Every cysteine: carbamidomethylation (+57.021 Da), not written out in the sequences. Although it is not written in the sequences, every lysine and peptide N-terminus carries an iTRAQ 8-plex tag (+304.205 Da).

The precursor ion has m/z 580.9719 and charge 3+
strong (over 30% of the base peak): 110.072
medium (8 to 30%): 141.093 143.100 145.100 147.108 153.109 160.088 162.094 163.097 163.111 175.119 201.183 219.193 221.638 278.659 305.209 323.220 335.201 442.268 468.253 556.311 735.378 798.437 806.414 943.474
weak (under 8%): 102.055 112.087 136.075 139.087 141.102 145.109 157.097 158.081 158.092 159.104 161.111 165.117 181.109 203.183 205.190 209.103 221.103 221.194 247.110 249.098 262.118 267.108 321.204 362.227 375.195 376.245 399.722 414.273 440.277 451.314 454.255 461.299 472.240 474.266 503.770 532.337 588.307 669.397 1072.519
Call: HNLEHAFNVAER
Confidence: very high, 99%
Also possible: none close
Elemental formula: C69[13C]7H117N24[15N]O22; Precursor mass error: -4.1 ppm; Backbone bonds with an ion: 10 of 11; From protein: Spectrin beta chain, erythrocytic (SPTB, P11277); Location: 232-243; Measured neutral mass: 1739.894 Da; Order not shown by the fragments: A10-E11
Annotation: 110.072 (H immonium), 278.659 (b2^2), 175.119 (y1), 735.378 (y6), 806.414 (y7), 442.268 (b1), 221.638 (b1^2), 556.311 (b2), 798.437 (b4), 335.201 (b3^2), 943.474 (y8), 305.209 (cleaved tag), 468.253 (b5^2), 209.103 (HA internal), 588.307 (y5), 669.397 (b3), 414.273 (a1), 158.092 (y1-NH3), 503.770 (b6^2), 262.118 (FN internal), 181.109 (HA-CO internal), 267.108 (EH internal), 399.722 (b4^2), 474.266 (y4), 112.087 (R-NH3 immonium), 249.098 (EH-H2O internal), 102.055 (E immonium), 1072.519 (y9), 472.240 (y8^2), 375.195 (y3)

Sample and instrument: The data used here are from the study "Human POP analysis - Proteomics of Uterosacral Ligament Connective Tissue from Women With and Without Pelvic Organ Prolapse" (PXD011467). Sample from Homo sapiens. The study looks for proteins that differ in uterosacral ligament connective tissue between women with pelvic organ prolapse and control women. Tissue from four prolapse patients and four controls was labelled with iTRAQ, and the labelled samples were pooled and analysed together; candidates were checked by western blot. Experimental condition: material: uterosacral ligament connective tissue. The digestion used trypsin. The peptides were measured on Q Exactive.